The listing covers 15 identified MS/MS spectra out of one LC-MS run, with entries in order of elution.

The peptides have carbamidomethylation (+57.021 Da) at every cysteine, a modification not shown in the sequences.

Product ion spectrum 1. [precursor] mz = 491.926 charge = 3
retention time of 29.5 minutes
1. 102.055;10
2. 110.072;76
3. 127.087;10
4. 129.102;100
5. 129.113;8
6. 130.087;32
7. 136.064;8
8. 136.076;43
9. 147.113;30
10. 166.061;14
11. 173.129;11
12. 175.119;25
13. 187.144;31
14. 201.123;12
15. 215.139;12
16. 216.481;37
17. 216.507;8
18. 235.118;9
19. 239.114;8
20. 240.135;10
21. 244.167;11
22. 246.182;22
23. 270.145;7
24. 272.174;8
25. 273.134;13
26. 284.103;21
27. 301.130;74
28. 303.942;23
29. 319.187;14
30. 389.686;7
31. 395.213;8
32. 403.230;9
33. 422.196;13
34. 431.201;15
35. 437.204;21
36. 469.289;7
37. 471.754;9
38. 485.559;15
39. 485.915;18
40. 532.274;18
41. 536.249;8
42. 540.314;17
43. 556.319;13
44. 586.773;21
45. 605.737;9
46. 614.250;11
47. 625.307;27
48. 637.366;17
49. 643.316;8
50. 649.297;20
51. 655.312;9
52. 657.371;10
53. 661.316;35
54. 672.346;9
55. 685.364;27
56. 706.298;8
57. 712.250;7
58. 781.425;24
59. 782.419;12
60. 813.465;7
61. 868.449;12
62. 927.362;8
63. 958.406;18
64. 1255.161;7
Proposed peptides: {"RQIASEKEEIDR": "almost certain"}
Peak annotations: E immonium at 102.06 | a1 at 129.11 | y1 at 175.12 | y6²⁺ at 395.21 | y3 at 403.23 | b4 at 469.29 | b8²⁺ at 471.75 | y4 at 532.27 | b5 at 556.32 | a6 at 657.37 | y5 at 661.32 | b6 at 685.36 | b7 at 813.47

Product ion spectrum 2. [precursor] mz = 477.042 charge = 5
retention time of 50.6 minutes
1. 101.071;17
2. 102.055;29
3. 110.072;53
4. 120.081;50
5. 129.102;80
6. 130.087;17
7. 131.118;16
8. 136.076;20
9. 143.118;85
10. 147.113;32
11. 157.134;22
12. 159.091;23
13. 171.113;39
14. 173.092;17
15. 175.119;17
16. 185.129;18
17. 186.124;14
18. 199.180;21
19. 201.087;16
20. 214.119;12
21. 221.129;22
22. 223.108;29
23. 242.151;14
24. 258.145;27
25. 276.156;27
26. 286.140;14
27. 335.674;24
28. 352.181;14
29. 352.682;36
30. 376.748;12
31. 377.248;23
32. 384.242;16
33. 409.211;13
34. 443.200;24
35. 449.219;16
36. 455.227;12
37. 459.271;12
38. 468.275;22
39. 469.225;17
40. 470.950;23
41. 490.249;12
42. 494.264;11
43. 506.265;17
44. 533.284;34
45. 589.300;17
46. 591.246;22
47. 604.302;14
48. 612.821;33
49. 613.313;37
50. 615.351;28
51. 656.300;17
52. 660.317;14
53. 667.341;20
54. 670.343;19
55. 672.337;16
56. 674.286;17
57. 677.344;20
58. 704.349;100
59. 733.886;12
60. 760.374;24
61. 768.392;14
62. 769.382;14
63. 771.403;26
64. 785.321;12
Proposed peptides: {"IQSSHSFQLENVNKLHQDEK": "highly likely"}
Peak annotations: Q immonium at 101.07 | E immonium at 102.06 | H immonium at 110.07 | F immonium at 120.08 | y1-H2O at 129.10 | y1-NH3 at 130.09 | y1 at 147.11 | b2 at 242.15 | y2-H2O at 258.15 | y2 at 276.16 | b8-H2O²⁺ at 449.22 | y8²⁺ at 506.27 | y10-NH3²⁺ at 604.30 | y10²⁺ at 612.82 | y5 at 656.30 | y11²⁺ at 677.34 | y12²⁺ at 733.89 | y6 at 769.38
Probable second peptide in the scan: RGNDVAFHFNPR, 3+, precursor 477.24. Ions: y1 at 175.12 | b4 at 443.20 | y4 at 533.28 | y5 at 670.34 | b7 at 760.37

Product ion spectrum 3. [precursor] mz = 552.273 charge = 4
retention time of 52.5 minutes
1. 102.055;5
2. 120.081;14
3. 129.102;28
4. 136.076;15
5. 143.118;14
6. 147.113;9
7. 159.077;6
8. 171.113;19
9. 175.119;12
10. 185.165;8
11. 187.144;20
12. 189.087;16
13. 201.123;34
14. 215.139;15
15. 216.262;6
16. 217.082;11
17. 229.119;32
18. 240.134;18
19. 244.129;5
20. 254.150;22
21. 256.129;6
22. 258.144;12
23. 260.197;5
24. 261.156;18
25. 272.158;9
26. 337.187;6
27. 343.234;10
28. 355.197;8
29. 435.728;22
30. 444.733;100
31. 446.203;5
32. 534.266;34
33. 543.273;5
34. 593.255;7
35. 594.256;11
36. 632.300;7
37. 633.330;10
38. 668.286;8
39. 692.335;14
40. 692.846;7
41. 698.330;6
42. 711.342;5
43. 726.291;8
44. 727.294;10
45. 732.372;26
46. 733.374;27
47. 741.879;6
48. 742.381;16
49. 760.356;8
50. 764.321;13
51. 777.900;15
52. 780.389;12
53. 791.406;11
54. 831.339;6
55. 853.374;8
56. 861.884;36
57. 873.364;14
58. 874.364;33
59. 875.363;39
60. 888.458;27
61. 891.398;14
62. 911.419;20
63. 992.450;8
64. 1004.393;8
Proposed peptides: {"IGTLVGEDKYGNKYYEDNK": "almost certain"}
Peak annotations: E immonium at 102.06 | y1-H2O at 129.10 | Y immonium at 136.08 | a2 at 143.12 | y1 at 147.11 | b2 at 171.11 | y2-NH3 at 244.13 | b3-H2O at 254.15 | y2 at 261.16 | b3 at 272.16 | y5 at 668.29 | y18³⁺ at 698.33 | y11²⁺ at 711.34 | y6 at 831.34 | y14-NH3²⁺ at 853.37 | y14²⁺ at 861.88 | y15²⁺ at 911.42

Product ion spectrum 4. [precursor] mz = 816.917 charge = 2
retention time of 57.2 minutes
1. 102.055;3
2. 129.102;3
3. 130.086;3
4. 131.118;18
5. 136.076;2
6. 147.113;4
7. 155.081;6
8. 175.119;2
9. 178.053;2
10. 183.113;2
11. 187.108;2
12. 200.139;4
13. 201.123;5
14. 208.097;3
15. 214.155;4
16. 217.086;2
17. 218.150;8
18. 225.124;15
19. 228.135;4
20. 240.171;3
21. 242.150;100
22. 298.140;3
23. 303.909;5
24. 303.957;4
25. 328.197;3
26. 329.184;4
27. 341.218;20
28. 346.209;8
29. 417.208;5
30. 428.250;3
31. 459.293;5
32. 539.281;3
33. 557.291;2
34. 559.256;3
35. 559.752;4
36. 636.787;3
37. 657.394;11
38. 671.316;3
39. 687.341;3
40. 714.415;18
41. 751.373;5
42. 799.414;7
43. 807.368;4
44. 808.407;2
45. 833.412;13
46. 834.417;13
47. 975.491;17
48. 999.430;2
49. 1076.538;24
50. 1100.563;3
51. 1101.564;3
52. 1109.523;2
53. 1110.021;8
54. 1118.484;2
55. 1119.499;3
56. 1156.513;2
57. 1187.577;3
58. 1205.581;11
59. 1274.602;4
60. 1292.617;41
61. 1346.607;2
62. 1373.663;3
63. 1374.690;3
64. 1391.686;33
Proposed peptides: {"IQVSETCTGPTLQAK": "almost certain"}
Peak annotations: E immonium at 102.06 | y1-H2O at 129.10 | y1-NH3 at 130.09 | y1 at 147.11 | internal GP at 155.08 | internal VS at 187.11 | y2-H2O at 200.14 | y2-NH3 at 201.12 | a2 at 214.16 | y2 at 218.15 | b2-NH3 at 225.12 | internal QV at 228.14 | b2 at 242.15 | y3-H2O at 328.20 | y3-NH3 at 329.18 | b3 at 341.22 | y3 at 346.21 | b4 at 428.25 | y4 at 459.29 | b5-H2O at 539.28 | b5 at 557.29 | y6 at 657.39 | y13-H2O²⁺ at 687.34 | y7 at 714.42 | y14-H2O²⁺ at 751.37 | prec-NH3²⁺ at 808.41 | y9 at 975.49 | y10 at 1076.54 | y11-H2O at 1187.58 | y11 at 1205.58 | y12-H2O at 1274.60 | y12 at 1292.62 | y13-H2O at 1373.66 | y13 at 1391.69

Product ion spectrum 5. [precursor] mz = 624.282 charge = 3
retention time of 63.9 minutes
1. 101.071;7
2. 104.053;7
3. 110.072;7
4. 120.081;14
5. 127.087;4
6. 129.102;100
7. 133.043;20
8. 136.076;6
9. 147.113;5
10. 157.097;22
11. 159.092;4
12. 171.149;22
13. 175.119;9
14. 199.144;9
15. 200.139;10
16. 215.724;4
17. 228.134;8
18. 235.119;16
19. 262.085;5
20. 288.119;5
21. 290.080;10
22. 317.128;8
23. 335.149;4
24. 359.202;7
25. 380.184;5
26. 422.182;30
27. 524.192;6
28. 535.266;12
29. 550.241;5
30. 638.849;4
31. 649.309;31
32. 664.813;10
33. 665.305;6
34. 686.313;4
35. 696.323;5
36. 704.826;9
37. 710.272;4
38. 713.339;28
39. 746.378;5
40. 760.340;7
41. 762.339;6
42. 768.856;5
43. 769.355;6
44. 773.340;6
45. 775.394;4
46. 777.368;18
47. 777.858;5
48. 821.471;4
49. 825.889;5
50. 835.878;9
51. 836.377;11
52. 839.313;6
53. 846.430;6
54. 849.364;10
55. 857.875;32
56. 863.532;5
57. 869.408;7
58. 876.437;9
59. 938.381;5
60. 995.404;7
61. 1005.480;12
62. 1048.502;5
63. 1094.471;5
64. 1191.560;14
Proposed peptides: {"GVCEPHWEVQNISCR": "almost certain"}
Peak annotations: Q immonium at 101.07 | H immonium at 110.07 | a2 at 129.10 | C(cam) immonium at 133.04 | b2 at 157.10 | W immonium at 159.09 | y1 at 175.12 | internal VQ-CO at 200.14 | internal VQ at 228.13 | internal PH at 235.12 | internal CE-CO at 262.09 | internal CE at 290.08 | b3 at 317.13 | y2 at 335.15 | y6-H2O²⁺ at 380.18 | y3 at 422.18 | internal CEPH at 524.19 | y4 at 535.27 | internal EPHW at 550.24 | y5 at 649.31 | y10²⁺ at 664.81 | y11-NH3²⁺ at 704.83 | y11²⁺ at 713.34 | y6-NH3 at 760.34 | b13²⁺ at 768.86 | b13²⁺ isotope at 769.36 | y6 at 777.37 | y12²⁺ at 777.86 | y13-NH3²⁺ at 849.36 | y13²⁺ at 857.88 | y7 at 876.44 | b8 at 995.40 | y8 at 1005.48 | b9 at 1094.47 | y9 at 1191.56

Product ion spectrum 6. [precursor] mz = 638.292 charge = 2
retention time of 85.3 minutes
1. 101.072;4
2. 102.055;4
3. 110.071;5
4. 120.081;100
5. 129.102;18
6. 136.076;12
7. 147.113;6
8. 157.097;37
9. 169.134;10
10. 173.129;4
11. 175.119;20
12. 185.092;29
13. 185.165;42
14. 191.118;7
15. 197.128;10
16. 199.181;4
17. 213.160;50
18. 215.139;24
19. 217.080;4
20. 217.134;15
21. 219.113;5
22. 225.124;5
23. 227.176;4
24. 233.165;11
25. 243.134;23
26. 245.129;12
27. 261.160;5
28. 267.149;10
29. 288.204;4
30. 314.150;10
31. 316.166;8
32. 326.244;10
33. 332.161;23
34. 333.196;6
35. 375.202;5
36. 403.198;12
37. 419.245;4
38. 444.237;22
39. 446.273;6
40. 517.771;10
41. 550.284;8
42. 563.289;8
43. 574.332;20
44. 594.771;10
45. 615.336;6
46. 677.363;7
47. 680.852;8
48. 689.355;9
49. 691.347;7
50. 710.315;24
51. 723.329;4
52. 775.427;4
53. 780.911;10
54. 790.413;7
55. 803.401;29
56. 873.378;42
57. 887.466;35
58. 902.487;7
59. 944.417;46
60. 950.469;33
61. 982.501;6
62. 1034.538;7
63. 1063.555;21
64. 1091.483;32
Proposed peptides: {"SPFAYCMMIR": "highly likely"}
Peak annotations: F immonium at 120.08 | Y immonium at 136.08 | a2 at 157.10 | y1 at 175.12 | b2 at 185.09 | internal FA-CO at 191.12 | internal PF-CO at 217.13 | internal FA at 219.11 | internal PF at 245.13 | y2 at 288.20 | b3-H2O at 314.15 | internal PFA at 316.17 | b3 at 332.16 | a4 at 375.20 | b4 at 403.20 | y3 at 419.25 | y4 at 550.28 | y9²⁺ at 594.77 | y5 at 710.32 | y6 at 873.38 | y7 at 944.42 | y8 at 1091.48
Probable second peptide in the scan: ELFPVQMEGVK, 2+, precursor 638.84. Ions: y1 at 147.11 | b2 at 243.13 | y5 at 563.29 | y6 at 691.35 | y7 at 790.41 | y8 at 887.47 | y9 at 1034.54

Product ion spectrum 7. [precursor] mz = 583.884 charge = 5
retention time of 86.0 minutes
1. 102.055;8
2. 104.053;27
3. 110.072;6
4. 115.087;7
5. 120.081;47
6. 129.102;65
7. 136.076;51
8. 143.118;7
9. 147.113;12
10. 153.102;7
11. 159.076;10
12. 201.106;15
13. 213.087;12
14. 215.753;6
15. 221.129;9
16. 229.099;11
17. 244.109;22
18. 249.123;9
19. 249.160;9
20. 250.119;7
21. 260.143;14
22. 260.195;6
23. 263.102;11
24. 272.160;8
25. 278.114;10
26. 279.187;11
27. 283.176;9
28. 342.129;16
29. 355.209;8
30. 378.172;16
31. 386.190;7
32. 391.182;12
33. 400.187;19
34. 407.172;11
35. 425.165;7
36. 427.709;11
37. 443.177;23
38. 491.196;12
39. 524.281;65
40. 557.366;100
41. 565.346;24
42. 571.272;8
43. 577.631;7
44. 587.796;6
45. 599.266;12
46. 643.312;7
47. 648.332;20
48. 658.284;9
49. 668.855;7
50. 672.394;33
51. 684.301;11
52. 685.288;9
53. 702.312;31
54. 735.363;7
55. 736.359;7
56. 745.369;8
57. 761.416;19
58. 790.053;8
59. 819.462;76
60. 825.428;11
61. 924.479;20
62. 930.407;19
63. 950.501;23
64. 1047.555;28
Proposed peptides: {"TGLYNYYDDEKEKLQMVEMPLAHK": "highly likely"}
Peak annotations: E immonium at 102.06 | M immonium at 104.05 | H immonium at 110.07 | y1-H2O at 129.10 | Y immonium at 136.08 | y1 at 147.11 | b2 at 159.08 | b3 at 272.16 | y5²⁺ at 283.18 | y3 at 355.21 | y5 at 565.35 | y18³⁺ at 735.36 | y7 at 825.43
Probable second peptide in the scan: MKPDETPMFDPSLLK, 3+, precursor 583.63. Ions: b2 at 260.14 | y2 at 260.20 | y5 at 557.37 | y6 at 672.39 | b6 at 702.31 | y7 at 819.46 | b8 at 930.41 | y8 at 950.50 | y9 at 1047.56

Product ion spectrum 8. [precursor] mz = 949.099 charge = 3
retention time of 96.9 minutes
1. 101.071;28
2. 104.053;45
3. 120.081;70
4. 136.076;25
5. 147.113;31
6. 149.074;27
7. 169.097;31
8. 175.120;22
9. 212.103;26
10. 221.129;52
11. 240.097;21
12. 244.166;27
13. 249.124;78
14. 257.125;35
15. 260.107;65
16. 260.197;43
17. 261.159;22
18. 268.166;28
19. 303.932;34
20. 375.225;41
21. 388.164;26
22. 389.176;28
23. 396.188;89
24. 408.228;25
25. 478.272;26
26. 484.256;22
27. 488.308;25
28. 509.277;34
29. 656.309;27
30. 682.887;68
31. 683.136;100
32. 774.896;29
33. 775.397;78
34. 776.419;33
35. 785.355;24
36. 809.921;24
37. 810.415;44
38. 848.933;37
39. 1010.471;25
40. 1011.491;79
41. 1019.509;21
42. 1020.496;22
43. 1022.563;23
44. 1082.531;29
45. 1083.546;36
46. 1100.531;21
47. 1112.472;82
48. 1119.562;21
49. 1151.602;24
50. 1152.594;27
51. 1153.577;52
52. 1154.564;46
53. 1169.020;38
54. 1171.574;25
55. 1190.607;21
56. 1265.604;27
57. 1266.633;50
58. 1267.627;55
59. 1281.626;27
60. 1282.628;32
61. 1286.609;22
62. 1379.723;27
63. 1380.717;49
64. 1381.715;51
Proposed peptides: {"TFFLLGTSDSTEEMDATTLESEQHR": "highly likely"}
Peak annotations: Q immonium at 101.07 | M immonium at 104.05 | F immonium at 120.08 | y1 at 175.12 | a2 at 221.13 | b2 at 249.12 | b3 at 396.19 | internal FFL at 408.23 | b4 at 509.28 | y5 at 656.31 | y6 at 785.36 | y9-H2O at 1082.53 | y9 at 1100.53 | y20²⁺ at 1112.47 | y10-H2O at 1153.58 | y21²⁺ at 1169.02 | y10 at 1171.57 | y11 at 1286.61

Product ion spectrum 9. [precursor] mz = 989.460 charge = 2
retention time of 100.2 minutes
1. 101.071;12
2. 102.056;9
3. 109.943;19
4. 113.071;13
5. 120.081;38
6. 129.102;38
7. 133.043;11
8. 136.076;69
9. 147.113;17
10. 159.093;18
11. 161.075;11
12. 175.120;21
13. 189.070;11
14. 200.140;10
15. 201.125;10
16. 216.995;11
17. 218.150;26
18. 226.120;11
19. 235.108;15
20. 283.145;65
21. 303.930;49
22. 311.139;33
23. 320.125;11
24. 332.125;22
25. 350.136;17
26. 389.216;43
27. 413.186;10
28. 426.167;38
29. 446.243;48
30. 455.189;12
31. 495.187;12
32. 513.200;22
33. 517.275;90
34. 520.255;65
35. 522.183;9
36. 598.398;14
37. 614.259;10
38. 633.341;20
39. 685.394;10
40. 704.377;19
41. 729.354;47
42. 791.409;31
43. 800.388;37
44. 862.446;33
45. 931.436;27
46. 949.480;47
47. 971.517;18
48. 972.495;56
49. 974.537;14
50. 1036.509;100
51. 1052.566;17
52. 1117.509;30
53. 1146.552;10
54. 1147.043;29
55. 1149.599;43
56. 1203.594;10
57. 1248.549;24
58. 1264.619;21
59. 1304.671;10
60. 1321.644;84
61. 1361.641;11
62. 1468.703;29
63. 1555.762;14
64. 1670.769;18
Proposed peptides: {"NSQSSLLMWMAPDPSTGR": "highly likely"}
Peak annotations: Q immonium at 101.07 | W immonium at 159.09 | y1 at 175.12 | y5 at 517.28 | y7 at 729.35 | y8 at 800.39 | y9 at 931.44 | y10 at 1117.51 | y11 at 1248.55 | y12 at 1361.64

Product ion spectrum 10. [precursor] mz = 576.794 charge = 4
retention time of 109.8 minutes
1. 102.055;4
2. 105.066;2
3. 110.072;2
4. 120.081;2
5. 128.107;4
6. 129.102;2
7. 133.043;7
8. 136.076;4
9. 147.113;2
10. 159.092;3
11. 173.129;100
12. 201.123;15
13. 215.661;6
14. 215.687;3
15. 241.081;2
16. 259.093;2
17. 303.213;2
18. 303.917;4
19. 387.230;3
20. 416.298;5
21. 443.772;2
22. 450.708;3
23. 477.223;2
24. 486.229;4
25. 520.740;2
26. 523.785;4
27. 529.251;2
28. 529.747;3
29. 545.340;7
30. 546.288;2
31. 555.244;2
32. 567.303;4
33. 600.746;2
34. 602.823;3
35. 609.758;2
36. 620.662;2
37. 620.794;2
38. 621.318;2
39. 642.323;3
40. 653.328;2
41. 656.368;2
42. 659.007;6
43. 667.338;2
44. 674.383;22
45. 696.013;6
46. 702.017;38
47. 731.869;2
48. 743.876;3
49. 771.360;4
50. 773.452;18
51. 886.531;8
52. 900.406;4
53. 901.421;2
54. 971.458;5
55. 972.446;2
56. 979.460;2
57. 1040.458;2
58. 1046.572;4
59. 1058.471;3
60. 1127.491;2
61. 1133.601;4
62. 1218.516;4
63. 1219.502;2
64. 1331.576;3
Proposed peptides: {"SIEDRIQEEASCLVEELRK": "almost certain"}
Peak annotations: E immonium at 102.06 | y1-H2O at 129.10 | C(cam) immonium at 133.04 | y1 at 147.11 | a2 at 173.13 | b2 at 201.12 | internal EE-H2O at 241.08 | internal EE at 259.09 | y2 at 303.21 | y6²⁺ at 387.23 | y3 at 416.30 | y7²⁺ at 443.77 | y8²⁺ at 523.79 | y4 at 545.34 | y9²⁺ at 567.30 | y10²⁺ at 602.82 | y15³⁺ at 620.66 | b11-H2O²⁺ at 620.79 | y5-H2O at 656.37 | y16³⁺ at 659.01 | y11²⁺ at 667.34 | y5 at 674.38 | y17³⁺ at 702.02 | y12²⁺ at 731.87 | y6 at 773.45 | y7 at 886.53 | y8 at 1046.57 | y9 at 1133.60

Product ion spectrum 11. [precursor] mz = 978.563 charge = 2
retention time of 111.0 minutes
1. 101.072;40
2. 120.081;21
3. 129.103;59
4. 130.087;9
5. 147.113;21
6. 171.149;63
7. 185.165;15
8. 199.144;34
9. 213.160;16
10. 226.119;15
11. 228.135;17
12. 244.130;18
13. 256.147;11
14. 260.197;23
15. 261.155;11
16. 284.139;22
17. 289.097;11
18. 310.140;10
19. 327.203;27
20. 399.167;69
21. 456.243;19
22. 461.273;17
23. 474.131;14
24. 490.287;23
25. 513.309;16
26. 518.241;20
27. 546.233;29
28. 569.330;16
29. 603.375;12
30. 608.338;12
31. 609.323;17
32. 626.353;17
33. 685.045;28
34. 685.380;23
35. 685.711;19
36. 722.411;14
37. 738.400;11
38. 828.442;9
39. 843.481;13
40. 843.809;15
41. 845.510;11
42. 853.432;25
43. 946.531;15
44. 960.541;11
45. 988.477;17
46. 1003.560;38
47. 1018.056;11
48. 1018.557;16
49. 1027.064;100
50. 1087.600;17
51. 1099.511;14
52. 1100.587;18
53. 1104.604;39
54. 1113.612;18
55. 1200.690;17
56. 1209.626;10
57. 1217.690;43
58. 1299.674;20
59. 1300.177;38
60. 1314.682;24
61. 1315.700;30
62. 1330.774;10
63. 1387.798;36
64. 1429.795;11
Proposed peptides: {"IVENLGILTGPQLFSLNK": "almost certain"}
Peak annotations: Q immonium at 101.07 | F immonium at 120.08 | y1-H2O at 129.10 | y1-NH3 at 130.09 | y1 at 147.11 | a2 at 185.17 | b2 at 213.16 | y2-NH3 at 244.13 | y2 at 261.16 | b4 at 456.24 | y4 at 461.27 | b5 at 569.33 | y5 at 608.34 | b6-NH3 at 609.32 | b6 at 626.35 | b7-NH3 at 722.41 | y8 at 946.53 | y9 at 1003.56 | y10 at 1104.60 | y11 at 1217.69 | y12 at 1330.77 | y13 at 1387.80

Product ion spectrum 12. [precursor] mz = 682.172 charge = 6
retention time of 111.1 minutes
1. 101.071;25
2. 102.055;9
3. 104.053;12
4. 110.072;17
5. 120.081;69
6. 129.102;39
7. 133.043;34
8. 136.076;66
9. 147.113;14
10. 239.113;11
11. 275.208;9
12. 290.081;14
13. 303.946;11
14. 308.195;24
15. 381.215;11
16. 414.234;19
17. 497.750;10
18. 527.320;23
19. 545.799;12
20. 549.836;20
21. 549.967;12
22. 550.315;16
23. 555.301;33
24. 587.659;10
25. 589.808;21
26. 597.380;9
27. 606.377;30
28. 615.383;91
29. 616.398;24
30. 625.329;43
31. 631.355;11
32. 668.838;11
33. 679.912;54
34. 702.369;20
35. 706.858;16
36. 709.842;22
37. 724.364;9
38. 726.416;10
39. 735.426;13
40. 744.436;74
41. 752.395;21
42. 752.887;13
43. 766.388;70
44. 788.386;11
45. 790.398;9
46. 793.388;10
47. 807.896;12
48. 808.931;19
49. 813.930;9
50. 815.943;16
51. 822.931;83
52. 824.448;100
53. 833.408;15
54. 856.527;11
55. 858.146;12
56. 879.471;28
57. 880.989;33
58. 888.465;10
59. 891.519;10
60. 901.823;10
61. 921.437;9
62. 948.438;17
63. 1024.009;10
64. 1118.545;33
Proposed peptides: {"HTWAFLHTLAAYYPDRPTPEQQQDMAQFIHIFSK": "highly likely"}
Peak annotations: Q immonium at 101.07 | E immonium at 102.06 | M immonium at 104.05 | H immonium at 110.07 | F immonium at 120.08 | y1-H2O at 129.10 | Y immonium at 136.08 | y1 at 147.11 | b2 at 239.11 | y3 at 381.22 | b8²⁺ at 497.75 | y9²⁺ at 545.80 | b10²⁺ at 589.81 | b11²⁺ at 625.33 | y5 at 631.36 | y11²⁺ at 668.84 | b12²⁺ at 706.86 | y12-NH3²⁺ at 724.36 | y6-H2O at 726.42 | y6 at 744.44 | b13²⁺ at 788.39 | y7 at 891.52

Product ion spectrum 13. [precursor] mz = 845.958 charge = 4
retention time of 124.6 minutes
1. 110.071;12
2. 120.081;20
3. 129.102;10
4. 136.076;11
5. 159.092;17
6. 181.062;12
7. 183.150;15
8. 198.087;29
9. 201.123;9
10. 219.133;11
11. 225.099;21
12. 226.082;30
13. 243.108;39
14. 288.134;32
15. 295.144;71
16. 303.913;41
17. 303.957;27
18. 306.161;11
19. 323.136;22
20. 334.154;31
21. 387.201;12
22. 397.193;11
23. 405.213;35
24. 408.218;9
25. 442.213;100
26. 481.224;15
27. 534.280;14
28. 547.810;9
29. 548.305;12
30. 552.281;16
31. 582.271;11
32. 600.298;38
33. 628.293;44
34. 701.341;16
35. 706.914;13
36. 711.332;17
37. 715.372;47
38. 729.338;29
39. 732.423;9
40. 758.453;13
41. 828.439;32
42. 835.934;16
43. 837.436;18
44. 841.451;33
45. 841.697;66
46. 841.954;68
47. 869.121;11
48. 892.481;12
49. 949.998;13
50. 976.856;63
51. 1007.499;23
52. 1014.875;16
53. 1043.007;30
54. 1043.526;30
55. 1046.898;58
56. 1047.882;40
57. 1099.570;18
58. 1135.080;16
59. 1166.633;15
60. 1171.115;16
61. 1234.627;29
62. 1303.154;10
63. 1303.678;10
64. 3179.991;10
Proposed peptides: {"QNPLPILHGAAALADDLTEELQNKLPNSEIR": "highly likely"}
Peak annotations: H immonium at 110.07 | b2-H2O at 225.10 | b2-NH3 at 226.08 | b2 at 243.11 | b3-NH3 at 323.14 | b11-H2O²⁺ at 547.81 | b11-NH3²⁺ at 548.31 | y6 at 715.37 | b7-H2O at 758.45 | y14²⁺ at 835.93 | prec-H2O⁴⁺ at 841.45 | prec-NH3⁴⁺ at 841.70 | prec-NH3⁴⁺ isotope at 841.95 | y24³⁺ at 869.12 | y15²⁺ at 892.48 | y16²⁺ at 950.00 | y27³⁺ at 976.86 | y17²⁺ at 1007.50 | y18²⁺ at 1043.01 | y29³⁺ at 1046.90 | y19²⁺ at 1099.57 | y20²⁺ at 1135.08 | b12-NH3 at 1166.63 | y23²⁺ at 1234.63 | y24²⁺ at 1303.15

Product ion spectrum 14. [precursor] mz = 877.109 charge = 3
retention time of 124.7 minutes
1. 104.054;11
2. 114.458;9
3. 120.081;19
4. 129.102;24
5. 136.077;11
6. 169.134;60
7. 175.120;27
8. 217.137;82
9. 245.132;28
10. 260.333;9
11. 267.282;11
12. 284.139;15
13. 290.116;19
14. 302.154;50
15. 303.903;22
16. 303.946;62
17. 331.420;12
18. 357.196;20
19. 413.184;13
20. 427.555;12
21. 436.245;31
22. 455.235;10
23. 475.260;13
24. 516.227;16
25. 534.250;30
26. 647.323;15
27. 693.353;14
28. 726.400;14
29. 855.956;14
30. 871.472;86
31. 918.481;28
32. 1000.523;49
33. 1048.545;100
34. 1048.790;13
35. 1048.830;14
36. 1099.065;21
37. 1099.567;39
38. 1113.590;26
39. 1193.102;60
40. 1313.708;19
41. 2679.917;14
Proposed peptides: {"LMGMTPWEQELSLLEPWIGKDR": "highly likely"}
Peak annotations: M immonium at 104.05 | y1 at 175.12 | a2 at 217.14 | b2 at 245.13 | b3-H2O at 284.14 | internal GMT at 290.12 | b3 at 302.15 | internal PWE at 413.18 | y7²⁺ at 436.25 | y4 at 475.26 | b5-H2O at 516.23 | b5 at 534.25 | y7 at 871.47 | y8 at 1000.52 | y17²⁺ at 1048.55 | y18²⁺ at 1099.07 | y18²⁺ isotope at 1099.57 | y9 at 1113.59 | y20²⁺ at 1193.10 | y11 at 1313.71

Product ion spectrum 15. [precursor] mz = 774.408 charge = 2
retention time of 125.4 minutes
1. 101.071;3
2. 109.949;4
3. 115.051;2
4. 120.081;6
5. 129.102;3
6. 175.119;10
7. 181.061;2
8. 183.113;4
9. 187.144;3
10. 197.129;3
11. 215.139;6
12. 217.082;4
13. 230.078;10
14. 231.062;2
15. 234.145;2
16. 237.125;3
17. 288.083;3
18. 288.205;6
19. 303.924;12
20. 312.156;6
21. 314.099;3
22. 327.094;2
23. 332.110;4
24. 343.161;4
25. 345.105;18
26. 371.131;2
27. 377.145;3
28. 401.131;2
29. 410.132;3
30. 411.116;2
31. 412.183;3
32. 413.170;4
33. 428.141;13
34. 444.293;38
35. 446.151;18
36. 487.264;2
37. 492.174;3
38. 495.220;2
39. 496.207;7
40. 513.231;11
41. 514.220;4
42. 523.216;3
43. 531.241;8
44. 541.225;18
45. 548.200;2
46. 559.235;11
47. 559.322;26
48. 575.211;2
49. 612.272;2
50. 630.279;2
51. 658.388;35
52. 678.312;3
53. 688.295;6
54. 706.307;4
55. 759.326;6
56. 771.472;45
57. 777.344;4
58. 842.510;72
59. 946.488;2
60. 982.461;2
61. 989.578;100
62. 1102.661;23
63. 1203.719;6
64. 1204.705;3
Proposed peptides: {"DDNTLVCLKWKR": "highly likely"}
Peak annotations: y1 at 175.12 | b2 at 231.06 | b3-H2O at 327.09 | b3 at 345.11 | b4-H2O at 428.14 | b4 at 446.15 | a5 at 531.24 | b5-H2O at 541.23 | b5 at 559.24 | y7 at 989.58 | y8 at 1102.66 | y9 at 1203.72

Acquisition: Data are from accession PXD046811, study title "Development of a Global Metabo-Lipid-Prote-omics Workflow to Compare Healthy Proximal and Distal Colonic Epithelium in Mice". Sampled organism(s): Mus musculus. Proximal and distal colonic epithelium of healthy wild-type mice were compared using a combined metabolomics, lipidomics and proteomics workflow. Each colon region was sampled from four mice in three biopsies each. The proteomics data are label-free. Sample conditions: genotype: wild type; health: healthy. The digestion used trypsin. How were the spectra acquired? On Q Exactive HF-X, using HCD.